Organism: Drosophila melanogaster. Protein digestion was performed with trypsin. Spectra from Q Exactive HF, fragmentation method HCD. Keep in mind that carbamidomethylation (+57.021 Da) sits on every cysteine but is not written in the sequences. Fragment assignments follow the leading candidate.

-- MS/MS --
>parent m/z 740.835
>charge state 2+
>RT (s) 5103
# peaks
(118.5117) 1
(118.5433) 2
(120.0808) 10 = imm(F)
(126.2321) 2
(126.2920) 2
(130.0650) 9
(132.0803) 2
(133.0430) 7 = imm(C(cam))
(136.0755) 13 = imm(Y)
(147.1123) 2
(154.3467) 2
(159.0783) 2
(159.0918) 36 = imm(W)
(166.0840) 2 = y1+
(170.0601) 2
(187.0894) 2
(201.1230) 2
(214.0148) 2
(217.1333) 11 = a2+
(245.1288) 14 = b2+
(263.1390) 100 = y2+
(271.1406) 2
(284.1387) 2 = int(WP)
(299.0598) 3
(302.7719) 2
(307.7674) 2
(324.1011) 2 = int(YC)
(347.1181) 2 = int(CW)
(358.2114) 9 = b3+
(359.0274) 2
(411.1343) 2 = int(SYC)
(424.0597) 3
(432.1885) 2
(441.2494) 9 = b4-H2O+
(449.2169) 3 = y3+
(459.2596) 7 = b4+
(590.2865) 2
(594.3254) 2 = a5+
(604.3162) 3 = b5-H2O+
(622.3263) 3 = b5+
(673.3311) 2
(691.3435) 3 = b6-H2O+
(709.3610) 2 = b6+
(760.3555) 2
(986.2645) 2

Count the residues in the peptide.
11 residues.

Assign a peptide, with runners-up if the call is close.
PFLTYSYCWPF, 0.99

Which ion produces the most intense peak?
The peak at m/z 263.1390 belongs to y2+, i.e. the last 2 residues (PF), charge 1+.

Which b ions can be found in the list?
b2, b3, b4, b5 and b6.